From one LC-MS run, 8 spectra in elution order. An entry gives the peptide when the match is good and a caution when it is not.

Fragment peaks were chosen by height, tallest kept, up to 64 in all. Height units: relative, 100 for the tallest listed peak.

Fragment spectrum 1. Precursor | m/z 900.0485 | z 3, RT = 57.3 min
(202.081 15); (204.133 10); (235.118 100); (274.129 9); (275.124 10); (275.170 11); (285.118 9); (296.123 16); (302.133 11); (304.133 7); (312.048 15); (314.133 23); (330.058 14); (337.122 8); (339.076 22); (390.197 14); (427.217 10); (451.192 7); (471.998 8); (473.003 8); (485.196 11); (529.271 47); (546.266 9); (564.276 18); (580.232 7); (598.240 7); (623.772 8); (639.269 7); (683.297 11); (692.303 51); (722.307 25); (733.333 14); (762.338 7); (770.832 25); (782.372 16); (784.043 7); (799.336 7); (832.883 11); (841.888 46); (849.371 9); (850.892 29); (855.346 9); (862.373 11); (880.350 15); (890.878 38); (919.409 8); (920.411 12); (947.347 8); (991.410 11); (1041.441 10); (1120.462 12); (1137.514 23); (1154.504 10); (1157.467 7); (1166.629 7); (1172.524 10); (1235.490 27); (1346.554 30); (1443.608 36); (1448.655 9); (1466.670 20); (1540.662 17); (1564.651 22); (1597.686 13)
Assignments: 733.33 y7 | 862.37 y8 +E | 991.41 y9 +E | 1120.46 y10 +E | 1346.55 y12 +PE | 1443.61 y13 +P | 722.31 y13(2+) | 1540.66 y14 +P | 770.83 y14(2+) | 1597.69 y15 +G | 799.34 y15(2+) | 1041.44 y20(2+) | 202.08 b2 +NS | 1157.47 b12 | 285.12 b3-H2O | 598.24 b6-H2O | 296.12 int PSE-H2O | 314.13 int PSE | 485.20 int PDSGQ
Best hit: NSTPSEPDSGQGPPPEEEEGEEEAAK at M+1
How sure: strong, 90%

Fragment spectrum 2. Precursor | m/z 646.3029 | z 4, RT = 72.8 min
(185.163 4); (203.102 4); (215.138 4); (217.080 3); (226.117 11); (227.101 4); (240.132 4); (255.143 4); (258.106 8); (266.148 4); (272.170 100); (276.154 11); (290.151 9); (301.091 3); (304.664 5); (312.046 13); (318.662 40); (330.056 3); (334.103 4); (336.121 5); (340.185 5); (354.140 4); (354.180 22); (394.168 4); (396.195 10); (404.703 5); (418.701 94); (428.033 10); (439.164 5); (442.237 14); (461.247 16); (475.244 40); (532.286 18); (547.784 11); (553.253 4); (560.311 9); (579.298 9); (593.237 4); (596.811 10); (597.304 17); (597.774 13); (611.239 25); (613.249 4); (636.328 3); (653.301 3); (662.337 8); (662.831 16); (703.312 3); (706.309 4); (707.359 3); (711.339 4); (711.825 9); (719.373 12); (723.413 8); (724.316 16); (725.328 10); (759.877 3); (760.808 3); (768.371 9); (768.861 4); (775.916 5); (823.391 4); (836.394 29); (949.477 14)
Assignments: 272.17 y2 +PR | 439.16 y3 +S(ph) | 442.24 b4 | 579.30 b5 +H | 290.15 b5(2+) | 318.66 b6(2+) +G | 707.36 b7 +A | 354.18 b7(2+) | 836.39 b8 +E | 418.70 b8(2+) | 949.48 b9 +I | 475.24 b9(2+) | 255.14 y2-NH3 | 553.25 y10-H2O(2+) | 215.14 int IT | 258.11 int GAE
Best hit: ARVDHGAEIITQS(ph)PSRSSVAS(ph)PR at M+1
How sure: very weak, 25%
Other possibilities: ARVDHGAEIITQSPSRSS(ph)VAS(ph)PR at M+1 (very weak, 20%); ARVDHGAEIITQSPS(ph)RSSVAS(ph)PR at M+1 (very weak, 20%); ARVDHGAEIITQSPSRS(ph)SVAS(ph)PR at M+1 (very weak, 15%)
The fragments leave the site open.

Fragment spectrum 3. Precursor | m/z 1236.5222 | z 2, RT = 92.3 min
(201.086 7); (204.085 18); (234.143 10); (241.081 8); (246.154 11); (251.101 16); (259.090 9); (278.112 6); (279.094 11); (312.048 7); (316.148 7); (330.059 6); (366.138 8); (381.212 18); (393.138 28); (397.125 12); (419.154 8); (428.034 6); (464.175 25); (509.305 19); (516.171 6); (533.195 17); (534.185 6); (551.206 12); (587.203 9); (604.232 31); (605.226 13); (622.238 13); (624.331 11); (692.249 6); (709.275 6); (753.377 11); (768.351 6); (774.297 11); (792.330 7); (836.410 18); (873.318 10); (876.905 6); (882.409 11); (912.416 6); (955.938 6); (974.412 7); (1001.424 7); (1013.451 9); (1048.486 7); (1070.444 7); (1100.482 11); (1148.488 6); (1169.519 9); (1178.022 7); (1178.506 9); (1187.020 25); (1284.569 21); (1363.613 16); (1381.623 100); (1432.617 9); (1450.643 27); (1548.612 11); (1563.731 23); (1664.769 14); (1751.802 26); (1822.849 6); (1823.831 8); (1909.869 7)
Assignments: 234.14 y2 +SK | 381.21 y3 +F | 509.31 y4 +K | 624.33 y5 +D | 753.38 y6 +E | 882.41 y7 +E | 1013.45 y8 +M | 1100.48 y9 +S | 1284.57 y11 +PS | 1381.62 y12 +P | 1548.61 y13 +S(ph) | 1178.51 y21(2+) | 279.09 b2 +DY | 393.14 b3 +N | 464.18 b4 +A | 551.21 b5 +S | 622.24 b6 +A | 709.28 b7 +S | 1169.52 y10-H2O | 1363.61 y12-H2O | 1450.64 y13-H3PO4 | 1563.73 y14-H3PO4 | 1664.77 y15-H3PO4 | 1751.80 y16-H3PO4 | 1822.85 y17-H3PO4 | 1909.87 y18-H3PO4 | 533.20 b5-H2O | 534.19 b5-NH3 | 604.23 b6-H2O | 605.23 b6-NH3 | 692.25 b7-NH3 | 1070.44 b20-H3PO4(2+) | 251.10 a2 | 1187.02 precursor-H3PO4(2+) | 241.08 int EE-H2O | 259.09 int EE | 278.11 int YN
Best hit: DYNASASTIS(ph)PPSSMEEDKFSK at M+1
How sure: very strong, 99%

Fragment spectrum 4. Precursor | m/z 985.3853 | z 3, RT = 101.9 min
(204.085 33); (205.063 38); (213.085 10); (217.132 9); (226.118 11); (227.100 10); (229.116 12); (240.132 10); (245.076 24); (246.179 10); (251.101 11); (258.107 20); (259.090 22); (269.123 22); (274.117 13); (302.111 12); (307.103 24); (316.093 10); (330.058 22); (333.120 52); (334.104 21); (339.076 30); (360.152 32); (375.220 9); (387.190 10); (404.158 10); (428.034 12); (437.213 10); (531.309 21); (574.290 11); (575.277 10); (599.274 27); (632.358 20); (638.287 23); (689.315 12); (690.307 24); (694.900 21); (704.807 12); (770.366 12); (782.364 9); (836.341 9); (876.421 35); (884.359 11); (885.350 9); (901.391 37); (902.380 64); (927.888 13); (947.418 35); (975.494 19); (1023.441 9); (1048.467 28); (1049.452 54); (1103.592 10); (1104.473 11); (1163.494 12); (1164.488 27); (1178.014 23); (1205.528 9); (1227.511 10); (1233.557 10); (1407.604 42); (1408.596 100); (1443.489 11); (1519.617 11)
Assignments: 575.28 y5 | 690.31 y6 +D | 902.38 y8 +PD | 1049.45 y9 +F | 1164.49 y10 +D | 1408.60 y12 +PF | 704.81 y12(2+) | 205.06 b2 +M(ox)G | 333.12 b3 +Q | 404.16 b4 +A | 884.36 y8-H2O | 885.35 y8-NH3 | 1519.62 y13-NH3 | 269.12 b3-CH4SO | 316.09 b3-NH3 | 360.15 int PFD
Best hit: M(ox)GQAGS(ph)T(ph)ISNSHAQPFDFPDDN(deam)QNAK
How sure: very weak, 25%
Other possibilities: M(ox)GQAGS(ph)T(ph)ISNSHAQPFDFPDDNQN(deam)AK (very weak, 20%); M(ox)GQAGS(ph)TIS(ph)NSHAQPFDFPDDNQNAK at M+1 (very weak, 10%); M(ox)GQAGSTIS(ph)NS(ph)HAQPFDFPDDNQNAK at M+1 (very weak, 5%)

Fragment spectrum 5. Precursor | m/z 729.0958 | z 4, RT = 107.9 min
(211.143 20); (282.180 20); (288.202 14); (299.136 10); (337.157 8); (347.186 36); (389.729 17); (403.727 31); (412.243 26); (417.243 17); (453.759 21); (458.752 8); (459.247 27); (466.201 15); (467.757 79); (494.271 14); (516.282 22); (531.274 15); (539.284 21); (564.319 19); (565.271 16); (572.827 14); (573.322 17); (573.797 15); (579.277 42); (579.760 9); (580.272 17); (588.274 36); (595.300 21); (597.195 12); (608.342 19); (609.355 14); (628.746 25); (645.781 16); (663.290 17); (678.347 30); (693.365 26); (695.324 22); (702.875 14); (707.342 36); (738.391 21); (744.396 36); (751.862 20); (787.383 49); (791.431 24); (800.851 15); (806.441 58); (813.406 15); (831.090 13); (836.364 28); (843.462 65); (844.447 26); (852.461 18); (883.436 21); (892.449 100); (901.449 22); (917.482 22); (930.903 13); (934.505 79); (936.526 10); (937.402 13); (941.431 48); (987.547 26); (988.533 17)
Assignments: 564.32 b6 | 693.37 b7 +E | 347.19 b7(2+) | 806.44 b8 +L | 403.73 b8(2+) | 934.51 b9 +Q | 467.76 b9(2+) | 516.28 b10(2+) +P | 572.83 b11(2+) +L | 608.34 b12(2+) +A | 800.85 y13-H3PO4(2+) | 836.36 y14-H3PO4(2+) | 941.43 y16-H3PO4(2+) | 211.14 b2-NH3 | 282.18 b3-NH3 | 917.48 b9-NH3 | 458.75 b9-H2O(2+) | 459.25 b9-NH3(2+) | 337.16 int AAGH | 609.36 int PLAIVD
Best hit: KVAAGHELQPLAIVDQRPS(ph)S(ph)RASS(ph)R
How sure: very weak, 30%
Other possibilities: KVAAGHELQPLAIVDQRPSS(ph)RAS(ph)S(ph)R (very weak, 20%); KVAAGHELQPLAIVDQRPS(ph)SRAS(ph)S(ph)R (very weak, 15%); KVAAGHELQPLAIVDQRPS(ph)S(ph)RAS(ph)SR (very weak, 10%)
The fragments leave the site open.

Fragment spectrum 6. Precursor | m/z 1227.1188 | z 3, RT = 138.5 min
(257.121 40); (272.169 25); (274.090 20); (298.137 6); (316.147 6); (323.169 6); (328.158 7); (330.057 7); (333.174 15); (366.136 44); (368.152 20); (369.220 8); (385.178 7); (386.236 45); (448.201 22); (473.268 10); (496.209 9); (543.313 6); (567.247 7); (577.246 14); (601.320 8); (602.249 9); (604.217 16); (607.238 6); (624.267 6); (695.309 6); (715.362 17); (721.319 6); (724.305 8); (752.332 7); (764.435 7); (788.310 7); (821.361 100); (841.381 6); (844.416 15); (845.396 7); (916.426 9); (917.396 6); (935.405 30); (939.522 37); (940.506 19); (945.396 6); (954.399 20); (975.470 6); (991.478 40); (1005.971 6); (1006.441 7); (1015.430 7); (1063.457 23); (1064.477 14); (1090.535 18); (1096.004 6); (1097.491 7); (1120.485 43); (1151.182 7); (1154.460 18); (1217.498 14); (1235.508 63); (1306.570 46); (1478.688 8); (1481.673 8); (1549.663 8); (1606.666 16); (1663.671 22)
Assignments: 333.17 y3 +DAK | 448.20 y4 +D | 577.25 y5 +E | 724.31 y6 +F | 821.36 y7 +P | 935.41 y8 +N | 1006.44 y9 +A | 1063.46 y10 +G | 1120.49 y11 +G | 1235.51 y12 +N(deam) | 1606.67 y16 | 1663.67 y17 +G | 954.40 y19(2+) +PF | 257.12 b3 +GQA | 721.32 b7 | 316.15 y3-NH3 | 917.40 y8-H2O | 1217.50 y12-H2O | 945.40 y19-H2O(2+) | 602.25 int PFGGNE | 604.22 int PFEDD
Best hit: GQAYATEWS(ph)DDES(ph)GNPFGGNEAN(deam)GGANPFEDDAK at M+1
How sure: strong, 90%

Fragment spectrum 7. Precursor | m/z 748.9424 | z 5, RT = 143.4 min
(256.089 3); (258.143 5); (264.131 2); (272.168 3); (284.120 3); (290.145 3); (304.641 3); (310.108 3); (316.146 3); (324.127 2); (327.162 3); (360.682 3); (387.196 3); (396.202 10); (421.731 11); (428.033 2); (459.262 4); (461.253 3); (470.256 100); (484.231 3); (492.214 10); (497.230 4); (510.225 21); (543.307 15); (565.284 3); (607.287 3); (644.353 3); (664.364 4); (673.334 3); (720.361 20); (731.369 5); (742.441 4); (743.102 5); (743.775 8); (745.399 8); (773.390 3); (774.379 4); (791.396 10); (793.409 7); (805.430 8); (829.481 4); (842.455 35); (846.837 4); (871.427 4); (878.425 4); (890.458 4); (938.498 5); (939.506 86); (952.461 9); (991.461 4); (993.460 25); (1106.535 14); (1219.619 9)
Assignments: 543.31 y5 | 644.35 y6 +T | 745.40 y7 +T | 842.46 y8 +P | 421.73 y8(2+) | 939.51 y9 +P | 470.26 y9(2+) | 310.11 b3 +GHD | 510.23 b5 +LS | 720.36 b7 +PL | 360.68 b7(2+) | 791.40 b8 +A | 396.20 b8(2+) | 878.43 b9 +S | 993.46 b10 +D | 497.23 b10(2+) | 1106.54 b11 +I | 1219.62 b12 +L | 258.14 y2-H2O | 461.25 y9-H2O(2+) | 492.21 b5-H2O | 773.39 b8-H2O | 387.20 b8-H2O(2+) | 316.15 int DLS | 484.23 int PLASD
Best hit: GHDLSPLASDILTNTS(ph)GSM(ox)DEGDDYLPPTTPAVEK at M+1
How sure: very weak, 25%
Other possibilities: GHDLSPLASDILTNTSGS(ph)M(ox)DEGDDYLPPTTPAVEK at M+1 (very weak, 20%); GHDLSPLASDILTNTSGSM(ox)DEGDDY(ph)LPPTTPAVEK at M+1 (very weak, 20%); GHDLSPLASDILTNT(ph)SGSM(ox)DEGDDYLPPTTPAVEK at M+1 (very weak, 15%)
The fragments leave the site open.

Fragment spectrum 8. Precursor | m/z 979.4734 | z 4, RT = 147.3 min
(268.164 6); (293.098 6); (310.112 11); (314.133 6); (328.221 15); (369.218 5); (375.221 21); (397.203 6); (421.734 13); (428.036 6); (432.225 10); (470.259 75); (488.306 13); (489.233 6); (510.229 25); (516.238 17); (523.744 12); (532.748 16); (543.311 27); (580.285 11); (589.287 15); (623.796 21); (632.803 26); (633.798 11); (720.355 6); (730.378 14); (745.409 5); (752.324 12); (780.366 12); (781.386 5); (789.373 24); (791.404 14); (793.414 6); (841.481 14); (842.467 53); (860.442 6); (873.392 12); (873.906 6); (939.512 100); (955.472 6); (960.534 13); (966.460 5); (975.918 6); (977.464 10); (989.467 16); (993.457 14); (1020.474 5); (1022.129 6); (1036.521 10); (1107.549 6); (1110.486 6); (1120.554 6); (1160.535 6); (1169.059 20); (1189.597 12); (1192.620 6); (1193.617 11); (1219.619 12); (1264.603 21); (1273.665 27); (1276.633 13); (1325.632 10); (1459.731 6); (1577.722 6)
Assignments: 375.22 y3 +IDK | 488.31 y4 +I | 960.53 y8 | 1273.67 y11 +PES | 1120.55 y20(2+) | 1169.06 y21(2+) +P | 1325.63 y24(2+) +PSE | 977.46 b8 | 489.23 b8(2+) | 532.75 b9(2+) +S | 589.29 b10(2+) +L | 1264.60 b11 +S | 632.80 b11(2+) | 1577.72 b14 +PSE | 789.37 b14(2+) | 793.41 y14-H3PO4(2+) | 1276.63 y24-H3PO4(2+) | 523.74 b9-H2O(2+) | 1160.54 b10-NH3 | 580.29 b10-H2O(2+) | 623.80 b11-H2O(2+) | 780.37 b14-H2O(2+) | 993.46 b19-NH3(2+) | 268.16 int PAV | 314.13 int PSE | 397.20 int EPAV
Best hit: KAEHIC(cam)THSLSPSEPAVASVEKDS(ph)PESPFEVIIDK at M+1
How sure: moderate, 70%
Other possibilities: KAEHIC(cam)THSLSPSEPAVASVEKDSPES(ph)PFEVIIDK at M+1 (very weak, 10%); KAEHIC(cam)THSLSPSEPAVAS(ph)VEKDSPESPFEVIIDK at M+1 (very weak, 5%)
The fragments leave the site open.

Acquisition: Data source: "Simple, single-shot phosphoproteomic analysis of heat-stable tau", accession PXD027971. The study's record names Macaca mulatta and Rattus norvegicus. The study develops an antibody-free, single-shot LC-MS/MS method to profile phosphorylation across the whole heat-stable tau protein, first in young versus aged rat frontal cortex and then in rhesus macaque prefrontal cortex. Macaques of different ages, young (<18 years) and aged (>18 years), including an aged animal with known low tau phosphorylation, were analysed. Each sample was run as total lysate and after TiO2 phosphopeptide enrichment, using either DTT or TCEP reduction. Digestion: trypsin. Instrument | Q Exactive.